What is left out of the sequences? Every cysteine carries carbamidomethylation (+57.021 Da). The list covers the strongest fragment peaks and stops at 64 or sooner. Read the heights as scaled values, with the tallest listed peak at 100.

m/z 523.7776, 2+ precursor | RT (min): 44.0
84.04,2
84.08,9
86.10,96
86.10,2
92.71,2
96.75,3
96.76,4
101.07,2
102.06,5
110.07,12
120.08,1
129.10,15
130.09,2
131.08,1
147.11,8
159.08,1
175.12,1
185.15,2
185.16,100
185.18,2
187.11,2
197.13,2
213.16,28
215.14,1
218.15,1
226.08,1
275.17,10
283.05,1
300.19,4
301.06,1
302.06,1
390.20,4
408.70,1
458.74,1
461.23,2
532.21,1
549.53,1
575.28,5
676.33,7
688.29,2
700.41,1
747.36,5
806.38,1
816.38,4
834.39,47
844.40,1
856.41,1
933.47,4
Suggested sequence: IVSATNADGAK 99%
Molecular formula: C43H75N13O17 | Share of listed intensity explained: 86% | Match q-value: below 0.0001 | Order taken from the database: none
Labelled peaks:
m/z 147.11: y1+
m/z 218.15: y2+
m/z 275.17: y3+
m/z 390.20: y4+
m/z 461.23: y5+
m/z 575.28: y6+
m/z 676.33: y7+
m/z 747.36: y8+
m/z 834.39: y9+
m/z 933.47: y10+
m/z 213.16: b2+
m/z 300.19: b3+
m/z 129.10: y1-H2O+
m/z 130.09: y1-NH3+
m/z 816.38: y9-H2O+
m/z 408.70: y9-H2O++
m/z 185.16: a2+
m/z 131.08: int. SA-CO
m/z 159.08: int. SA
m/z 187.11: int. VS
m/z 84.08: imm K-NH3
m/z 86.10: imm L/I

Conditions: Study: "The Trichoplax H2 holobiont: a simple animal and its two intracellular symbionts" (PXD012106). Species of origin: Trichoplax sp. H2. Recorded for this sample: material: whole animals. Proteolysis was carried out with trypsin. Data were collected with HCD fragmentation on Q Exactive.